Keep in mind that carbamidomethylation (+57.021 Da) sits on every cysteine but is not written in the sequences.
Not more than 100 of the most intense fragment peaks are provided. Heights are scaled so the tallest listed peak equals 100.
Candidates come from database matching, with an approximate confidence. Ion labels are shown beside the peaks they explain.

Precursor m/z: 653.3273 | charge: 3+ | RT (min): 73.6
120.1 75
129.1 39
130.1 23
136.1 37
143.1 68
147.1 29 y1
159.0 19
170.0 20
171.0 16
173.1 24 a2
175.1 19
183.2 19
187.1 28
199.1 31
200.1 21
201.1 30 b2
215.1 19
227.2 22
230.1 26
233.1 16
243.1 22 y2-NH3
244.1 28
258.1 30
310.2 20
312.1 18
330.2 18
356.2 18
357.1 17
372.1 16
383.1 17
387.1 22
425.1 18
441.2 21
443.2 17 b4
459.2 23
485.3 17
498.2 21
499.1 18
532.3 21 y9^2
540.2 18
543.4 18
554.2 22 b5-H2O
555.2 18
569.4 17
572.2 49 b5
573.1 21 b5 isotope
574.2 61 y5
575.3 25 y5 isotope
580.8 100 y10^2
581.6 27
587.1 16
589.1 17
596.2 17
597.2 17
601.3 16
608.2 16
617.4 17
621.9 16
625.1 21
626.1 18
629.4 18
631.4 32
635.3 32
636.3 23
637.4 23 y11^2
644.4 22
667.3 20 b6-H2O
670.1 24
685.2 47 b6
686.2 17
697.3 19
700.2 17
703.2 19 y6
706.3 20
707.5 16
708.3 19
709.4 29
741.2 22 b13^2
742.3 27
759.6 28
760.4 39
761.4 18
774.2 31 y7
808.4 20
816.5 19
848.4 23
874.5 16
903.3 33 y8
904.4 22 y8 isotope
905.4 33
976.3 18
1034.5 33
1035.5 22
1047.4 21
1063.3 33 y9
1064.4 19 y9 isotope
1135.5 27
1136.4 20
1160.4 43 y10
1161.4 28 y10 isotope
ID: LSELEIIPCEAEPCGLK (0.99)
Modifications: only the fixed ones; Formula: C84H140N20O29S2; Calculated mass: 1956.9537 Da; Error: +3.3 ppm; Matched intensity: 30%; Order taken from the database: L1-S2, E3-L4, C14-L16

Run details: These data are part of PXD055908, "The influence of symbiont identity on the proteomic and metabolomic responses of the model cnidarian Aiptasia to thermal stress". Sample organism: Exaiptasia diaphana. Sample conditions: material: host tissue fraction (symbionts removed). Proteolysis was carried out with trypsin. The spectra come from Orbitrap Fusion Lumos, and fragmentation was by HCD. Expect fragment mass errors of up to 0.5 m/z.